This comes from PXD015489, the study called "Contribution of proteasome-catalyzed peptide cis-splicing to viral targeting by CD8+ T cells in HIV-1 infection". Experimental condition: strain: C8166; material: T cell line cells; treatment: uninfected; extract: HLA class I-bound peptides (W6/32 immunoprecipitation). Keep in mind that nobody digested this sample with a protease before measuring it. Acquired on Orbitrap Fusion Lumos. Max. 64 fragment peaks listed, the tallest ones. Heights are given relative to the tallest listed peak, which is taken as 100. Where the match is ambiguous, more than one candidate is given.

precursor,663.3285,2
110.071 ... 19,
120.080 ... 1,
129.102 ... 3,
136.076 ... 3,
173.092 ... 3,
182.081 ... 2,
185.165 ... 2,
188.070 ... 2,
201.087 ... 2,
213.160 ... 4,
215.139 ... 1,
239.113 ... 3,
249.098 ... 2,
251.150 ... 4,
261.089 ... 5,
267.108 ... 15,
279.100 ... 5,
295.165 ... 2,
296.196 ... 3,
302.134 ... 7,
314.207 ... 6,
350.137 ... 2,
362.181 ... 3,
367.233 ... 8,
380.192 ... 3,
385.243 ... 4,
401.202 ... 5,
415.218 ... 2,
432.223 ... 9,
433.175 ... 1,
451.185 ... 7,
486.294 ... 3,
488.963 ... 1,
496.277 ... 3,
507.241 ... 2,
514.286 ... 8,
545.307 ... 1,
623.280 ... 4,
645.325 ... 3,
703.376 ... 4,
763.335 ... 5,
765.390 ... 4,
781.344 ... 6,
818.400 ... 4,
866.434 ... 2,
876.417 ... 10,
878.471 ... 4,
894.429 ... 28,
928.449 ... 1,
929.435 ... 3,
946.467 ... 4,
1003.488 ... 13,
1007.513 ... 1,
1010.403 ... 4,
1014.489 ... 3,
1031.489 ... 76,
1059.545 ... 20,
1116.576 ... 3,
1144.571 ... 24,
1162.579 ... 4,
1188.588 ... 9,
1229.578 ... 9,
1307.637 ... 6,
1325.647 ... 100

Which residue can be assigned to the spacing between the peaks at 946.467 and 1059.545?
A residue mass of 113.084, that of leucine or isoleucine (L/I), matches the observed gap of 113.078.

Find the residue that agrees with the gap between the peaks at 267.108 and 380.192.
Observed difference: 113.084. Matching residue: leucine or isoleucine (L/I). Residue mass: 113.084.

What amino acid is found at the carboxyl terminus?
Tyrosine, Y.

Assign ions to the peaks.
182.081: y1, 295.165: y2, 432.223: y3, 545.307: y4, 703.376: y6, 818.400: y7, 946.467: y8, 1059.545: y9, 1188.588: y10, 267.108: b2, 380.192: b3, 623.280: b5, 781.344: b7, 894.429: b8, 1031.489: b9, 1144.571: b10, 928.449: y8-H2O, 929.435: y8-NH3, 249.098: b2-H2O, 362.181: b3-H2O, 763.335: b7-H2O, 876.417: b8-H2O, 507.241: b9-H2O(2+), 239.113: a2, 866.434: a8, 1003.488: a9, 1116.576: a10, 1325.647: prec, 215.139: internal TI, 251.150: internal IH, 110.071: Imm-H, 136.076: Imm-Y

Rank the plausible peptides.
  HEIQDGTIHLY: very high

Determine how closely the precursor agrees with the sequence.
Calculation gives m/z 663.3279, hence an error of +1.0 ppm.

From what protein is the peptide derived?
Inactive histone-lysine N-methyltransferase 2E (KMT2E, Q8IZD2), residues 419 to 429.

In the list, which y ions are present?
y1, y2, y3, y4, y6, y7, y8, y9 and y10.

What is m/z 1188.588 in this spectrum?
The peak at m/z 1188.588 is the ion y10, which here means the last 10 residues (EIQDGTIHLY), charge 1+.